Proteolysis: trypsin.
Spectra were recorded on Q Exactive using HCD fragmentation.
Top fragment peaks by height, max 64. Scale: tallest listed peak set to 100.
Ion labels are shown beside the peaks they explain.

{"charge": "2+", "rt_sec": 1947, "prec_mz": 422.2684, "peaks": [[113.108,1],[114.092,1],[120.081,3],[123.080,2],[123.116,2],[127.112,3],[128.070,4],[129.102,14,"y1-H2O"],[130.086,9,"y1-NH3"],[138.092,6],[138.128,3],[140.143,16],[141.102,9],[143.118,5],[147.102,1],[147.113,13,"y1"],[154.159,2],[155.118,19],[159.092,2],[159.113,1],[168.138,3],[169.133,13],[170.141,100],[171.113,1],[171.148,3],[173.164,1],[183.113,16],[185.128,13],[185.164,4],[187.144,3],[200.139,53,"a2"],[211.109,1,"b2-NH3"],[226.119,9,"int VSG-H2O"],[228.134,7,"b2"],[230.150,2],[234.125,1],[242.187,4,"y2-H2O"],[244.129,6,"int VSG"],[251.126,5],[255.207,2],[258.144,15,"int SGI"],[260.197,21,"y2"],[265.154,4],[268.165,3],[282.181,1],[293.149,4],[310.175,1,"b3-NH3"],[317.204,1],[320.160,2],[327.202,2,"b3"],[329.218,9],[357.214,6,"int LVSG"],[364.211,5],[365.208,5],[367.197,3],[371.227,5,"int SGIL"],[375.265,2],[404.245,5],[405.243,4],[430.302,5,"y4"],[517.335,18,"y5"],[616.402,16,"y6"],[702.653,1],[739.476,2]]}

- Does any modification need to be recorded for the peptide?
  No modification to report.

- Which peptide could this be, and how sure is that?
  NLVSGILK
Conf.: very strong, 98%
Other contenders: none close

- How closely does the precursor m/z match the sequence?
  Compared with the calculated m/z (422.2686), the error amounts to -0.4 ppm.

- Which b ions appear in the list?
  b2 and b3.

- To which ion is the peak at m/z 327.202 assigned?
  The ion b3 accounts for m/z 327.202: the first 3 residues (NLV), charge 1+.